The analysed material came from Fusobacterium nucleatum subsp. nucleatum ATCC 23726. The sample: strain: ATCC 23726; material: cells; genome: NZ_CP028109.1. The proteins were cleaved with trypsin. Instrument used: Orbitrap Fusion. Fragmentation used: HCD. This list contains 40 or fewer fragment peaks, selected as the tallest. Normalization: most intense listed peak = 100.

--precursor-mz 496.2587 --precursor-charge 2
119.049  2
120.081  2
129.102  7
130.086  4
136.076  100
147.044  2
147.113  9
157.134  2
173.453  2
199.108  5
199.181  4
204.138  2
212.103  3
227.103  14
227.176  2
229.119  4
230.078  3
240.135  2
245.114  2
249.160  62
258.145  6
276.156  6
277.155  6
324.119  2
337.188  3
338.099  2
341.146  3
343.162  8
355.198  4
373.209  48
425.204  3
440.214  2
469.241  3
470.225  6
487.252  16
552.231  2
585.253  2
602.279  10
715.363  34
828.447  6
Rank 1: YILDNPEK, probability 0.99
Monoisotopic mass: 990.5022 Da; Explained intensity: 93%; Bond coverage: 7 of 7; Protein: Uncharacterized protein (HMPREF0397_0561, D5RBH6); Residues: 73-80; Protein's organism: Fusobacterium nucleatum; Order taken from the database: none
Assignments:
119.049  2 = n/a
120.081  2 = n/a
129.102  7 = y1-H2O
130.086  4 = y1-NH3
136.076  100 = immonium Y
147.044  2 = n/a
147.113  9 = y1
157.134  2 = n/a
173.453  2 = n/a
199.108  5 = internal-PE-CO
199.181  4 = internal-IL-CO
204.138  2 = n/a
212.103  3 = internal-NP
227.103  14 = internal-PE
227.176  2 = internal-IL
229.119  4 = internal-LD
230.078  3 = internal-DN
240.135  2 = n/a
245.114  2 = n/a
249.160  62 = a2
258.145  6 = y2-H2O
276.156  6 = y2
277.155  6 = b2
324.119  2 = n/a
337.188  3 = n/a
338.099  2 = n/a
341.146  3 = internal-NPE
343.162  8 = internal-LDN
355.198  4 = y3-H2O
373.209  48 = y3
425.204  3 = n/a
440.214  2 = internal-LDNP
469.241  3 = y4-H2O
470.225  6 = y4-NH3
487.252  16 = y4
552.231  2 = n/a
585.253  2 = y5-NH3
602.279  10 = y5
715.363  34 = y6
828.447  6 = y7